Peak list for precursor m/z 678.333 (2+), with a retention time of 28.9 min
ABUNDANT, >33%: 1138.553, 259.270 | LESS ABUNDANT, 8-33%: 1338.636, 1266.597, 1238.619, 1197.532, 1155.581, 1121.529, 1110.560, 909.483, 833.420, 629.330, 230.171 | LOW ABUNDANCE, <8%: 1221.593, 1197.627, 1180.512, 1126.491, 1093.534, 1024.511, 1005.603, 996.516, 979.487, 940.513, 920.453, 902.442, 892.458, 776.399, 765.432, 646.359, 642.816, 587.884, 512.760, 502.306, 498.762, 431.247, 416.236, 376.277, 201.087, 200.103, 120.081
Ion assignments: 120.081 -> Imm-F | 200.103 -> y2-H2O | 201.087 -> y2-NH3 | 230.171 -> whole tag | 512.760 -> b7 2+ | 629.330 -> b3-NH3 | 646.359 -> b3 | 776.399 -> b4-NH3 | 833.420 -> b5-NH3 | 920.453 -> b6-NH3 | 996.516 -> a7 | 1024.511 -> b7 | 1110.560 -> a8 | 1121.529 -> b8-NH3 | 1138.553 -> b8 | 1238.619 -> a9 | 1266.597 -> b9
Suggested sequence: (tmt)-MREFGSSNQA
Posterior probability: 90%
Elemental formula: C53[13C]4H91N16[15N]O19S; Calculated monoisotopic mass: 1354.6502 Da; Explained intensity: 44%; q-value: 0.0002; From protein: Probable fructose-bisphosphate aldolase (fbaA, P13243); Protein positions: 276-285; Measured neutral mass: 1354.651 Da; Order taken from the database: M1-E3, F4-S7

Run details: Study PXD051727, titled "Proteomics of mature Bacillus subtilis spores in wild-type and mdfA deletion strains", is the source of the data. This sample is of Bacillus subtilis PY79 origin. The sample: strain: PY79; material: mature spores; extract: high pH reversed-phase peptide fraction; fraction: 4. The digesting enzyme was trypsin. These spectra were measured on Orbitrap Fusion.